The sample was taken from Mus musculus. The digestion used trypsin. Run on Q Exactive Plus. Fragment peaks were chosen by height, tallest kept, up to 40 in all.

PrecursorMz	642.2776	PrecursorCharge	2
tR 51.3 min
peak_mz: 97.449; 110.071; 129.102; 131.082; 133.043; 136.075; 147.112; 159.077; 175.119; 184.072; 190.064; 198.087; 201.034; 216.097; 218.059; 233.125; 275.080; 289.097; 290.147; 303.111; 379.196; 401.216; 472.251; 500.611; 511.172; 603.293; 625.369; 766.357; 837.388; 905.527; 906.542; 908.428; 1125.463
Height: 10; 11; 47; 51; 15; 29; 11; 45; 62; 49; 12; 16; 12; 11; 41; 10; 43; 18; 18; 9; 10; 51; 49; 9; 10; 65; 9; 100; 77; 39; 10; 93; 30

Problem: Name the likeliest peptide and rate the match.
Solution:
#1 SAGC[Carbamidomethyl]AAYMAPER (prob. 99%)

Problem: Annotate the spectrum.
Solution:
- y6, 766.357
- y8, 908.428
- y7, 837.388
- y5, 603.293
- y1, 175.119
- y3, 401.216
- a2, 131.082
- y4, 472.251
- b2, 159.077
- internal-GC[Carbamidomethyl], 218.059
- imm. Y, 136.075
- internal-AGC[Carbamidomethyl], 289.097
- b3-H2O, 198.087
- imm. C(cam), 133.043
- internal-GC[Carbamidomethyl]-CO, 190.064
- b3, 216.097
- internal-C[Carbamidomethyl]AA, 303.111

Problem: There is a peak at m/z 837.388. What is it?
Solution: The ion y7 accounts for m/z 837.388: the last 7 residues (AYMAPER), charge 1+.

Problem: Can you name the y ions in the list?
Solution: y1, y3, y4, y5, y6, y7 and y8.

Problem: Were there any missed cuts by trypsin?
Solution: Count: 0.

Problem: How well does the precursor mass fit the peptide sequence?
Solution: The theoretical value, m/z 642.2790, yields a relative error of -2.2 ppm.